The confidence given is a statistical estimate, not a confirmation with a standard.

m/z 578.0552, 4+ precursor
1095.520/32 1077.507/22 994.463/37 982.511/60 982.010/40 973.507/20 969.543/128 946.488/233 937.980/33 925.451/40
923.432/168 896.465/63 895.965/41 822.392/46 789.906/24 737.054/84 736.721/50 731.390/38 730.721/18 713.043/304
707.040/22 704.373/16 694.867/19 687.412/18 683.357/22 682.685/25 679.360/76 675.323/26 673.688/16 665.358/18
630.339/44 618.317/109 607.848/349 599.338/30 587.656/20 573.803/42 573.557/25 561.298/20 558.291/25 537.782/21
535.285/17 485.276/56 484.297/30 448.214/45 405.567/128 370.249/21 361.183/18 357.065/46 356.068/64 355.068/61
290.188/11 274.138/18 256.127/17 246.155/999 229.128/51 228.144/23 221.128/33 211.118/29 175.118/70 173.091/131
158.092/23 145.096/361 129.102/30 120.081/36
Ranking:
* TATFQQRFDARQKIGLSDAR | 99%
Modifications: none | Matched intensity: 71% | Backbone bonds with an ion: 14 of 19
Annotation:
- immonium F, 120.081
- a2, 145.096
- y1-NH3, 158.092
- b2, 173.091
- y1, 175.118
- y2-H2O, 228.144
- y2-NH3, 229.128
- y2, 246.155
- b3-H2O, 256.127
- b3, 274.138
- y3, 361.183
- y11+++, 405.567
- y4, 448.214
- int(ARQK), 484.297
- y9-H2O++, 485.276
- y5, 561.298
- prec-H2O++++, 573.557
- prec-NH3++++, 573.803
- y15+++, 587.656
- y11-NH3++, 599.338
- y11++, 607.848
- y6, 618.317
- y16+++, 630.339
- y12++, 665.358
- y17+++, 679.360
- y18+++, 713.043
- y19+++, 736.721
- y19+++ isotope, 737.054
- b13++, 789.906
- y9-H2O, 969.543
- b9-H2O, 1077.507
- b9, 1095.520

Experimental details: The material is from Homo sapiens. Proteolysis was carried out with trypsin. Frag. method: HCD.